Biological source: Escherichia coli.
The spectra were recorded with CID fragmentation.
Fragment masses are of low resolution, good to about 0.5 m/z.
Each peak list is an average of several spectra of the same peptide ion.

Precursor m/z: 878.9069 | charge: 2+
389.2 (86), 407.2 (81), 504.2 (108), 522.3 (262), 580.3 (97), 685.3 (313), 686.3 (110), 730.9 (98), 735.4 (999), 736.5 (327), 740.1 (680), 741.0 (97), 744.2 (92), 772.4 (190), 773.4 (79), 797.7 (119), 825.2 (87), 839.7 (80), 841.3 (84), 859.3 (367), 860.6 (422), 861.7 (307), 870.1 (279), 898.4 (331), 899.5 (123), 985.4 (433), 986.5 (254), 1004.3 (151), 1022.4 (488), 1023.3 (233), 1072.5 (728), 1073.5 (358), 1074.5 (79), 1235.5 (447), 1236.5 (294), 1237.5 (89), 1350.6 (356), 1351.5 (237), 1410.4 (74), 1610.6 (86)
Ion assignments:
b3-18 389.2
b3 407.2
b4-18 504.2
b4 522.3
b5 685.3
b5 M+1 686.3
y12-18^2+ 730.9
y6 735.4
y6 M+1 736.5
y12^2+ 740.1
a6 744.2
b6 772.4
b6 M+1 773.4
y13^2+ 797.7
b7-18 841.3
b7 859.3
prec-18^2+ 870.1
y7 898.4
y7 M+1 899.5
y8 985.4
y8 M+1 986.5
b8-18 1004.3
b8 1022.4
b8 M+1 1023.3
y9 1072.5
y9 M+1 1073.5
y10 1235.5
y10 M+1 1236.5
y11 1350.6
y11 M+1 1351.5
b11 1410.4
b13 1610.6
Suggested sequence: YDKDYSSYPYQTVK (99%)
Modifications: none
Elemental formula: C81H113N17O27
Theoretical neutral mass: 1755.7992 Da
Share of listed intensity explained: 88%
Backbone bonds with an ion: 10 of 13
Species: Escherichia coli